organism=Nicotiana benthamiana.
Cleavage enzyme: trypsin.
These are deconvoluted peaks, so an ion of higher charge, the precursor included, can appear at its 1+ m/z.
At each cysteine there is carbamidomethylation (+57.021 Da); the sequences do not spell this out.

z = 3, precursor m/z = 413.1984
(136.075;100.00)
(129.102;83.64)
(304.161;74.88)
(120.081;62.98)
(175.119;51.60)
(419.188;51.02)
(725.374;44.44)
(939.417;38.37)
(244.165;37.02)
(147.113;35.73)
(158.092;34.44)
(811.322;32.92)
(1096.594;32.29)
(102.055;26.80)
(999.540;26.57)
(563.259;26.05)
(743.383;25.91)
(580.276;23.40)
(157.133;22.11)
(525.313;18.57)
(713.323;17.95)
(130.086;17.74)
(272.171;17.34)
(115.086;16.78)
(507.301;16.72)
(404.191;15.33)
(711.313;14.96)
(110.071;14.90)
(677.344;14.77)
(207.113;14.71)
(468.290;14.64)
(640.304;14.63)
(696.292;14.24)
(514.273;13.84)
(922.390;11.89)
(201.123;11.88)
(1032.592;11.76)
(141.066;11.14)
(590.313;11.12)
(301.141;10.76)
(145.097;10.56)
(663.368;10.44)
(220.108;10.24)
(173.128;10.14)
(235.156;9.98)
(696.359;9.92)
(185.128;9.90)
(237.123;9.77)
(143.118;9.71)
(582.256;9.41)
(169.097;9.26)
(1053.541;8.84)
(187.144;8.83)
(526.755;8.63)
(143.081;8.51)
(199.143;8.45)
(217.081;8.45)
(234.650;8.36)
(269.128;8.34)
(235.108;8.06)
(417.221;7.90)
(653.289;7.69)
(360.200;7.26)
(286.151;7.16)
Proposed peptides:
1. NAIKDNYDER [99%]
Precursor error: -0.1 ppm; Matched intensity: 34%; Bond coverage: 8 of 9; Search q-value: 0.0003; Observed mass: 1236.573 Da; Order taken from the database: N1-A2
Fragment assignments: 136.08 [immonium Y]; 304.16 [y2]; 175.12 [y1]; 419.19 [y3]; 939.42 [y7]; 158.09 [a2]; 811.32 [y6]; 102.06 [immonium E]; 696.29 [y5]; 922.39 [y7-NH3]; 582.26 [y4]; 526.76 [y8++]; 286.15 [y2-H2O]